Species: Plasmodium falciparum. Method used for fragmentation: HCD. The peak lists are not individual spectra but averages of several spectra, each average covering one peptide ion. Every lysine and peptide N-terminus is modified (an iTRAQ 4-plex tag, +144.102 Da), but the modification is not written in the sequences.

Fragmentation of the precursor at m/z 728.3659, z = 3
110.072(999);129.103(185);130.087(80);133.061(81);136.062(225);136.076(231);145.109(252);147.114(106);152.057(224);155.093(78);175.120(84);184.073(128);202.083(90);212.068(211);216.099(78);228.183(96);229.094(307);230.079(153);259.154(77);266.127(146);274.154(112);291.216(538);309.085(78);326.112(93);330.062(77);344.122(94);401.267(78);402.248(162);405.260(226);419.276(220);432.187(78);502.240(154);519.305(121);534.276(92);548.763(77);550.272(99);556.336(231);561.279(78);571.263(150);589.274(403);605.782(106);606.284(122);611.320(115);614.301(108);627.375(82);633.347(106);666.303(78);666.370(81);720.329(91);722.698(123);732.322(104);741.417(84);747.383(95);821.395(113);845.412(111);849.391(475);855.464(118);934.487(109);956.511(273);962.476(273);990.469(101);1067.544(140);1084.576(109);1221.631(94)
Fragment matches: immonium H (110.072); immonium Y (136.076); tag ion (145.109); internal NS-H2O (184.073); internal NS (202.083); internal TN (216.099); internal NN (229.094); internal HQ (266.127); b1+ (274.154); y1+ (291.216); y2-H2O+ (401.267); y2-NH3+ (402.248); y2+ (419.276); b3+ (502.240); y8-NH3++ (534.276); b8++ (550.272); y3+ (556.336); a4+ (561.279); b4-H2O+ (571.263); b4+ (589.274); b9-NH3++ (605.782); b9-NH3++ isotope (606.284); y9++ (611.320); b9++ (614.301); y4+ (627.375); precursor-NH3+++ (722.698); y5+ (741.417); a6+ (821.395); b6+ (849.391); y6+ (855.464); a7+ (934.487); y7+ (956.511); b7+ (962.476); y8-NH3+ (1067.544); y8+ (1084.576); y9+ (1221.631)
Sequences that fit: {"ENNSPYIHQTNNAHQK": 0.99}
Elemental formula: C87[13C]6H143N29[15N]2O30; Calculated mass: 2182.0759 Da; Backbone bonds with an ion: 13 of 15; Stretches of unproven order: P5-Y6